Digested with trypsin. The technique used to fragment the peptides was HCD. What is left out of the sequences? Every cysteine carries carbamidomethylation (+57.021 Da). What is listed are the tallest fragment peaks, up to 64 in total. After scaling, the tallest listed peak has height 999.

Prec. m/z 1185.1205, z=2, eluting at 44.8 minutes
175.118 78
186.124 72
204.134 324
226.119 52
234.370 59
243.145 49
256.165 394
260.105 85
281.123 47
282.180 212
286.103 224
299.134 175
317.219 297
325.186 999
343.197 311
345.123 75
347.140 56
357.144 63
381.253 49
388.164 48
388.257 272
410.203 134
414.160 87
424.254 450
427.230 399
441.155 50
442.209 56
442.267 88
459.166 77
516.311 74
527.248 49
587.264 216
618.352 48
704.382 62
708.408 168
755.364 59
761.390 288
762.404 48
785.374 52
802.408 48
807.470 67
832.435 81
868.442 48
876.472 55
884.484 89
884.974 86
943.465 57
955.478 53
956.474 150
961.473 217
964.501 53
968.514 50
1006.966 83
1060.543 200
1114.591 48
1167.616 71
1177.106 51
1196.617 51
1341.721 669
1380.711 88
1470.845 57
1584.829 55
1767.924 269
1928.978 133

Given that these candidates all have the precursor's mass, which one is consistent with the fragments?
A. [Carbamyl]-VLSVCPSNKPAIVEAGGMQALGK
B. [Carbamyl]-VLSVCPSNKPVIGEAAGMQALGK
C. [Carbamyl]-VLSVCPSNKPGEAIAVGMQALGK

It's A: [Carbamyl]-VLSVCPSNKPAIVEAGGMQALGK. Matched b and y ions stand at 17 for A, 13 for B and 12 for C.

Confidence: 0.99
Annotated peaks:
y2: 204.134
y3: 317.219
y4: 388.257
y5: 516.311
y7: 704.382
y8: 761.390
y9: 832.435
y10: 961.473
y11: 1060.543
y14: 1341.721
y18: 1767.924
y18^2+: 884.484
y19^2+: 964.501
b2: 256.165
b3: 343.197
b4: 442.267
b11: 1196.617
y2-H2O: 186.124
y10-H2O: 943.465
y19-H2O^2+: 955.478
b3-H2O: 325.186
b4-H2O: 424.254
internal NK: 243.145
internal VC: 260.105
internal PSN-H2O: 281.123
internal PAI: 282.180
internal PSN: 299.134
internal CPS: 345.123
internal SVC: 347.140
internal PAIV: 381.253
internal GMQA: 388.164
internal PSNK: 427.230
internal CPSN: 459.166